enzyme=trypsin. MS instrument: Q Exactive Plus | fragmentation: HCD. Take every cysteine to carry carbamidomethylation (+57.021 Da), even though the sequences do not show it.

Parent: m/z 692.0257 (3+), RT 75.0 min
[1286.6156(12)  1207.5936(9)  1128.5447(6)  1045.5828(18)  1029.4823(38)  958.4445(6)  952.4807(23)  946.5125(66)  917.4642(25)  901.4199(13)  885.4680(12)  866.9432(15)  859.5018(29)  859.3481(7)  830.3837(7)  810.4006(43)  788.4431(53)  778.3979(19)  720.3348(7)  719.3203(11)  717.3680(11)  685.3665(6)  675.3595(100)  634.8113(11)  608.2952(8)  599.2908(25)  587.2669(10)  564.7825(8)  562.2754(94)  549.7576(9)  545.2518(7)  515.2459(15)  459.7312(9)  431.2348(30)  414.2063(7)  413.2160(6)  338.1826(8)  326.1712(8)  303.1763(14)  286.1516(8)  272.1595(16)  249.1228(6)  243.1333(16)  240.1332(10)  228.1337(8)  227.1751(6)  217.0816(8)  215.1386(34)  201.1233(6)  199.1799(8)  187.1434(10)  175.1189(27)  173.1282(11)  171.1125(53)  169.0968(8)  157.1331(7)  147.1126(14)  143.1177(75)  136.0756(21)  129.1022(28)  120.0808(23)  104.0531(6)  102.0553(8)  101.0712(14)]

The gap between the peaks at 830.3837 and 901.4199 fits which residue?
They sit 71.0362 apart, and that matches alanine (A) (residue mass 71.0371).

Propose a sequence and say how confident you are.
AVTDAEKDAQVSAILMQQR
P(correct): 99%
Alternatives: n/a

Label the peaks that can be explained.
175.1189  y1 +R
303.1763  y2 +Q
431.2348  y3 +Q
562.2754  y4 +M
675.3595  y5 +L
338.1826  y5++
788.4431  y6 +I
946.5125  y8 +SA
1045.5828  y9 +V
952.4807  y17++
171.1125  b2 +AV
272.1595  b3 +T
587.2669  b6 +DAE
830.3837  b8 +KD
901.4199  b9 +A
1029.4823  b10 +Q
515.2459  b10++
1128.5447  b11 +V
564.7825  b11++
608.2952  b12++ +S
1286.6156  b13 +A
286.1516  y2-NH3
414.2063  y3-NH3
545.2518  y4-NH3
599.2908  b12-H2O++
634.8113  b13-H2O++
143.1177  a2
173.1282  VT-CO internal
199.1799  IL-CO internal
201.1233  VT internal
217.0816  TD internal
227.1751  IL internal
228.1337  QV internal
101.0712  immonium Q
102.0553  immonium E
104.0531  immonium M

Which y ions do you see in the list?
y1, y2, y3, y4, y5, y6, y8, y9 and y17.